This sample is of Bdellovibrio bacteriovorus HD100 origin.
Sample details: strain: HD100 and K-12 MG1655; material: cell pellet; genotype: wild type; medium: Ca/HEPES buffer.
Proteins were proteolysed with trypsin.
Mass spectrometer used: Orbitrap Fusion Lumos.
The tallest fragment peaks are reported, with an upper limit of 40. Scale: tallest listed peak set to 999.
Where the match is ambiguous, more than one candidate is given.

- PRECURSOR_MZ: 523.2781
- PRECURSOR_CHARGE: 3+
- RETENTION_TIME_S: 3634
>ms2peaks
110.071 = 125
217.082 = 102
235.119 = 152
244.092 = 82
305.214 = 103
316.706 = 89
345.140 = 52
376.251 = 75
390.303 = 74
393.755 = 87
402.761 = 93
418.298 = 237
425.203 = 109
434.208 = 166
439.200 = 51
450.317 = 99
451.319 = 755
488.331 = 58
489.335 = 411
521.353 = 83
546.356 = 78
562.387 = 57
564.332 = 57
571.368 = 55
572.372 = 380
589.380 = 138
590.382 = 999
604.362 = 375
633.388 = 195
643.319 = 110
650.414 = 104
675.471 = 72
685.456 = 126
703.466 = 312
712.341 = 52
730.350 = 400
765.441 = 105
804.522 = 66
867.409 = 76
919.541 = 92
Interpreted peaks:
y5: 643.319
y6: 730.350
y7: 867.409
y7(2+): 434.208
b1: 376.251
b2: 489.335
b3: 604.362
y6-H2O: 712.341
y7-H2O(2+): 425.203
imm(H): 110.071
cleaved tag: 305.214
Match: [TMTpro]-ALDPHSSFFSR (confident, 99%)
Modified residues: a TMTpro tag on the N-terminus | Precursor mass error: +0.6 ppm | Intensity explained: 29% | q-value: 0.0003 | Protein match: Tail-specific protease (prc, Q6MP94) | Position in protein: 212-222 | Order taken from the database: S7-R11
Probably mixed in: [TMTpro]-IATITDQAK[TMTpro] [z=3] - y1 451.319, b3 590.382, y3 650.414, b4 703.466, y4 765.441, b6 919.541